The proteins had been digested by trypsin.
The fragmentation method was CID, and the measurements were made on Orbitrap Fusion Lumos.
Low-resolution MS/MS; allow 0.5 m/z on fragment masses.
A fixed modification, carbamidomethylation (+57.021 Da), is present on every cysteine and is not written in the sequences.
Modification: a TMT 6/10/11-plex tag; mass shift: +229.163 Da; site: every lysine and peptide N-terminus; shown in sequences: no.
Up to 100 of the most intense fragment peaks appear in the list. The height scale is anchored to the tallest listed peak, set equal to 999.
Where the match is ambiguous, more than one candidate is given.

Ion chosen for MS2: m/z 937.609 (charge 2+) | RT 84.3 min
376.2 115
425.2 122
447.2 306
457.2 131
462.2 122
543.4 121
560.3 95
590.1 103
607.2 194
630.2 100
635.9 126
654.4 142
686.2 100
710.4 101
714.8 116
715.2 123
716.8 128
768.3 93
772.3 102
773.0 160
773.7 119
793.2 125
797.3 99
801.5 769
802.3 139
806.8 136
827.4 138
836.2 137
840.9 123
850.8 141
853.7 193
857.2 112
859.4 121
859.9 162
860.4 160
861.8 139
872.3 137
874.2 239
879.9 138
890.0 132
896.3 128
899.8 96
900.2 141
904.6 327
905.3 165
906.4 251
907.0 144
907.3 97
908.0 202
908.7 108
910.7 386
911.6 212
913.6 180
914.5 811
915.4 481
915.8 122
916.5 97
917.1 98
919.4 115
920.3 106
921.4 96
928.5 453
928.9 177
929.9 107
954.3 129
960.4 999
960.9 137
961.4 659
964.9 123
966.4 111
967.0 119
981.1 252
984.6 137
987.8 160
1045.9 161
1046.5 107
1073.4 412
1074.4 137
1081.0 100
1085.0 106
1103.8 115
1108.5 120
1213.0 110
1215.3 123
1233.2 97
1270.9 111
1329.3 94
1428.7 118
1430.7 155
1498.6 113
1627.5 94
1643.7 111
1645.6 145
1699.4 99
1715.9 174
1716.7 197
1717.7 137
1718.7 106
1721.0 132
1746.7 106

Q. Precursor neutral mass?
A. 1873.203 Da [(m/z − 1.00728) × 2].

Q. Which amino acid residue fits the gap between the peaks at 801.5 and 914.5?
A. Peak-to-peak difference 113.0; matches leucine or isoleucine (L/I), residue mass 113.1.

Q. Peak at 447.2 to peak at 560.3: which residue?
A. The interval measures 113.1 and matches leucine or isoleucine (L/I), residue mass 113.1.

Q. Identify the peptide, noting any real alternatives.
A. TLKIPAMTIAK (confident)

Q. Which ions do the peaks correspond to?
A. y1 376.2; y2 447.2; y3 560.3; y7 960.4; y8 1073.4; y9 1430.7; b3 801.5; b4 914.5; precursor-H2O^2 928.5; b3 isotope 802.3; b4 isotope 915.4; y8 isotope 1074.4